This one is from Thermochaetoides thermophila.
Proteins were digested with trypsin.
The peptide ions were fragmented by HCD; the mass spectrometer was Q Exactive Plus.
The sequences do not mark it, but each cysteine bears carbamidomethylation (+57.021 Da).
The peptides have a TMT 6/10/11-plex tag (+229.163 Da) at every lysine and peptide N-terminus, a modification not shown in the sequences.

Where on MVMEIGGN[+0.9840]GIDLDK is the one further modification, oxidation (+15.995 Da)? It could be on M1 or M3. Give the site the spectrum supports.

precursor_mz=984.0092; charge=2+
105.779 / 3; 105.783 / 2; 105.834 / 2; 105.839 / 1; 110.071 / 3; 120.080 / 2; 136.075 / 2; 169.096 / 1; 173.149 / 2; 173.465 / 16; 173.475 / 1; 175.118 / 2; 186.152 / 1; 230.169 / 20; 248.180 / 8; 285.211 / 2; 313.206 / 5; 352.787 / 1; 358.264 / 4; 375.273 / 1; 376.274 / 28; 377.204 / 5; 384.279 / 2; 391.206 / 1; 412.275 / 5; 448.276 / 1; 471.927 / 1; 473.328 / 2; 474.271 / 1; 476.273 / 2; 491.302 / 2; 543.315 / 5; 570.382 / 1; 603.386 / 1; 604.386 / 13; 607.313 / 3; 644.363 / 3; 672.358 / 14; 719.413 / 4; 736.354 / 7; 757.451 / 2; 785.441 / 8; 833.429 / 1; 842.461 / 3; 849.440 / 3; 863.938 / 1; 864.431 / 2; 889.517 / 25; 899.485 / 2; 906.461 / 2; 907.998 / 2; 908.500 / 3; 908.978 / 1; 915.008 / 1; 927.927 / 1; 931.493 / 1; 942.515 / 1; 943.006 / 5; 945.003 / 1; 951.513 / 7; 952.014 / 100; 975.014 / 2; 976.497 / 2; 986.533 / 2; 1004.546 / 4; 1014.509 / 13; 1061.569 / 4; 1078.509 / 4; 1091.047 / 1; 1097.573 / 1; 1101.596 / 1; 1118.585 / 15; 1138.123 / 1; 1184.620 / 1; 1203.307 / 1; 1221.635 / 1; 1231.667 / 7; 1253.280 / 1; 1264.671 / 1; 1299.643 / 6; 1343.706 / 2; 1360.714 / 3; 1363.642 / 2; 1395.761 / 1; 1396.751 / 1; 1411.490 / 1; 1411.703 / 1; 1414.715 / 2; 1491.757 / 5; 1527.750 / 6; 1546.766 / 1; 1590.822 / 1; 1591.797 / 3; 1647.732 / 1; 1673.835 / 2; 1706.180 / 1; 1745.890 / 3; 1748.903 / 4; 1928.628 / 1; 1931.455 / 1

A fit to b1 at 377.204, b2 at 476.273 and y12 at 1491.757 is obtained with M1 and not with M3. With the modification at M1, the peptide reads M[+15.9949]VMEIGGN[+0.9840]GIDLDK.

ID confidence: high, 99%
Peak labels: 952.014 = prec-CH4SO++, 376.274 = y1, 889.517 = y6, 230.169 = tag ion, 1118.585 = y9, 672.358 = b4-CH4SO, 1014.509 = b8-CH4SO, 604.386 = y3, 785.441 = b5-CH4SO, 1231.667 = y10, 736.354 = b4, 1299.643 = b11-CH4SO, 1527.750 = b13-CH4SO, 377.204 = b1, 1491.757 = y12, 412.275 = b2-CH4SO, 543.315 = b3-CH4SO, 358.264 = y1-H2O, 719.413 = y4, 1061.569 = y8, 1004.546 = y7, 1078.509 = b8, 1360.714 = y11, 607.313 = b3, 842.461 = b6-CH4SO, 849.440 = b5, 491.302 = y2, 1363.642 = b11, 476.273 = b2, 899.485 = b7-CH4SO, 975.014 = prec-H2O++, 906.461 = b6, 986.533 = y7-H2O, 1590.822 = y13, 1184.620 = b10-CH4SO, 448.276 = a2, 474.271 = y2-NH3